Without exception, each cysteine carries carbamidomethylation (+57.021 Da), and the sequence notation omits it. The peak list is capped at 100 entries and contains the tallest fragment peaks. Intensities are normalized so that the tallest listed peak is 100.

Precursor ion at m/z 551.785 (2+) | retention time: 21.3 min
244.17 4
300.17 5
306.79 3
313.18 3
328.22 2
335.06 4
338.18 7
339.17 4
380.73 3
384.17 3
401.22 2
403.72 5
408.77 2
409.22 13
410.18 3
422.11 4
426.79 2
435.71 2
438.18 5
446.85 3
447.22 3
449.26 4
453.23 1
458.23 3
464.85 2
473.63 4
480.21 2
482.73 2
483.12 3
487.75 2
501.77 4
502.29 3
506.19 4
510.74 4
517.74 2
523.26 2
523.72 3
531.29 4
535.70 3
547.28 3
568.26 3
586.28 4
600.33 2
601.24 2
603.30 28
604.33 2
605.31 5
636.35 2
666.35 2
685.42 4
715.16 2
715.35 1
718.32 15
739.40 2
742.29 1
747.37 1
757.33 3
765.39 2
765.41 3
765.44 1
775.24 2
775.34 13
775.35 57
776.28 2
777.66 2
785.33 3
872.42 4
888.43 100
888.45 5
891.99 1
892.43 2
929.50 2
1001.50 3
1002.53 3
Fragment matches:
* 338.18 = y2+
* 409.22 = y3+
* 603.30 = y5+
* 718.32 = y6+
* 775.35 = y7+
* 888.43 = y8+
* 1001.50 = y9+
* 328.22 = b3+
* 765.39 = b8+
* 586.28 = y5-NH3+
* 757.33 = y7-H2O+
* 435.71 = y8-H2O++
* 747.37 = b8-H2O+
Rank 1: TLLGDGHAYR (confident, 99%)
Molecular formula: C48H75N15O15 | Calculated monoisotopic mass: 1101.5567 Da | Bond coverage: 7 of 9 | Source protein: Type 1 glutamine amidotransferase (GATase1) domain protein (CCNA_00414, A0A0H3C3K7) | Location: 28-37 | Taxon: Caulobacter vibrioides | Measured neutral mass: 1101.555 Da | Peptide ends: one end was not made by the enzyme | Order not shown by the fragments: G6-H7, Y9-R10

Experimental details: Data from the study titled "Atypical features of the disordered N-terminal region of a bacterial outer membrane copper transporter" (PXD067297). Sample source (organism): Caulobacter vibrioides NA1000. Recorded for this sample: strain: NA1000; medium: PYE. Proteolytic enzyme: trypsin. Instrument: timsTOF Pro.